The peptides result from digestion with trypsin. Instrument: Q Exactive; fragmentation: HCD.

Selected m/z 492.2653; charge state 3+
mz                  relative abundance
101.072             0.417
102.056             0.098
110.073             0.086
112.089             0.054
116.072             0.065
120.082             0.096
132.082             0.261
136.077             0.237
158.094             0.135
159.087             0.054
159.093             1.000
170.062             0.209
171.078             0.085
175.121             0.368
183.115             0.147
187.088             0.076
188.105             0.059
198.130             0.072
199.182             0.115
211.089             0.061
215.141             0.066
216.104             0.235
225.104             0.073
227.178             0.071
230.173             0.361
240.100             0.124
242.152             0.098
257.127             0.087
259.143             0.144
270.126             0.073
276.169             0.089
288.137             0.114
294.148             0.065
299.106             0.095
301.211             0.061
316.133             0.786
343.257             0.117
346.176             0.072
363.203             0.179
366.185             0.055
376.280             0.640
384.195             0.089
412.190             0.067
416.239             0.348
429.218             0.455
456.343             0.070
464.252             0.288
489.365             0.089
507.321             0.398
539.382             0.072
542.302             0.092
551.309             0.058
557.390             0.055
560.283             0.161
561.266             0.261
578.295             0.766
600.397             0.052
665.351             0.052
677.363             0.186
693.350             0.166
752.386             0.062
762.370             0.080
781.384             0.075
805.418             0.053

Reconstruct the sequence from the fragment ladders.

Precursor neutral mass is 1473.774 Da (m/z 492.2653, charge state 3+).

y ladder, starting at 19.018 for water plus a proton, read from the C-terminus:
y1 175.121: +156.103 = R
y2 276.169: +101.048 = T
y3 363.203: +87.034 = S
y4 464.252: +101.049 = T
y5 578.295: +114.043 = N
y6 677.363: +99.068 = V
y7 805.418: +128.055 = Q
MH+ exceeds the last y ion by 669.36, corresponding to an unresolved gap

Beginning at a proton (1.007), read the b ions from the N-terminus:
b2 316.133: +315.126 = tentatively E + W, order unknown
b3 429.218: +113.085 = L/I
b4 542.302: +113.084 = L/I

Across the two ladders, b 542.302 to the complement of y 805.418: 128.07 = Q

The steps fix [315.126]LLQQVNTSTR, where a mass stands for residues that they leave open. Read L as L or I.

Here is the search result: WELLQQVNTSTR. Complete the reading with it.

WE accounts for the 315.126 gap (calc. 315.122).
The peptide's calculated mass is 1473.758 Da.

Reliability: confident
Assigned peaks: Imm-Q (101.07) | Imm-E (102.06) | Imm-R-NH3 (112.09) | y1-NH3+ (158.09) | Imm-W (159.09) | y1+ (175.12) | int. LL-CO (199.18) | int. LL (227.18) | int. LQ (242.15) | int. QQ (257.13) | y2-NH3+ (259.14) | y2+ (276.17) | a2+ (288.14) | b2+ (316.13) | y3-NH3+ (346.18) | y3+ (363.20) | b3+ (429.22) | y4+ (464.25) | b4+ (542.30) | y5-H2O+ (560.28) | y5-NH3+ (561.27) | y5+ (578.30) | y6+ (677.36) | y7+ (805.42)